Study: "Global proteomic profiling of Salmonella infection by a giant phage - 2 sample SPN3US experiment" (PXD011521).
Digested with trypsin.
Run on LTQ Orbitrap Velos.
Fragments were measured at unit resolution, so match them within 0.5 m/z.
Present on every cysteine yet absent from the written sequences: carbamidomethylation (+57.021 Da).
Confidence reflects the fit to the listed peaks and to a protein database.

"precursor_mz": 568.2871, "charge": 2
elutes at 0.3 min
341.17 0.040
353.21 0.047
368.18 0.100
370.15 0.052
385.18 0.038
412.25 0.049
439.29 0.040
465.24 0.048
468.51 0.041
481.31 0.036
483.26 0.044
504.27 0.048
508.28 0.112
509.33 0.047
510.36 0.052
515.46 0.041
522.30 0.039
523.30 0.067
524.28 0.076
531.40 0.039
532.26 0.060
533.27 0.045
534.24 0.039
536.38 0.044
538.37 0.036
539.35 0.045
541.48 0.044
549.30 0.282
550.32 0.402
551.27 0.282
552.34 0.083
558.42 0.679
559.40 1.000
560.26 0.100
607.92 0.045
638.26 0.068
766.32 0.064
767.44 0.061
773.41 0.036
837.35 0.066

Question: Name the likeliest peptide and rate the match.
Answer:
  QAVAQQYEAK (confidence 0.99)

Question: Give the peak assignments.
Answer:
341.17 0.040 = ?
353.21 0.047 = b4-NH3
368.18 0.100 = ?
370.15 0.052 = b4
385.18 0.038 = ?
412.25 0.049 = ?
439.29 0.040 = ?
465.24 0.048 = ?
468.51 0.041 = ?
481.31 0.036 = ?
483.26 0.044 = ?
504.27 0.048 = ?
508.28 0.112 = ?
509.33 0.047 = ?
510.36 0.052 = ?
515.46 0.041 = ?
522.30 0.039 = ?
523.30 0.067 = ?
524.28 0.076 = ?
531.40 0.039 = ?
532.26 0.060 = ?
533.27 0.045 = ?
534.24 0.039 = ?
536.38 0.044 = ?
538.37 0.036 = ?
539.35 0.045 = ?
541.48 0.044 = ?
549.30 0.282 = ?
550.32 0.402 = ?
551.27 0.282 = ?
552.34 0.083 = ?
558.42 0.679 = ?
559.40 1.000 = parent-H2O++
560.26 0.100 = ?
607.92 0.045 = ?
638.26 0.068 = y5
766.32 0.064 = y6
767.44 0.061 = ?
773.41 0.036 = ?
837.35 0.066 = y7

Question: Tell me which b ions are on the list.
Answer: b4.

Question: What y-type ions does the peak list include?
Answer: y5, y6 and y7.

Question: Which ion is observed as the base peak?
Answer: The peak at m/z 559.40 belongs to parent-H2O++, i.e. the whole peptide after loss of water.

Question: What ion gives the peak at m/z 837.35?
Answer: m/z 837.35 represents y7, namely the last 7 residues (AQQYEAK), charge 1+.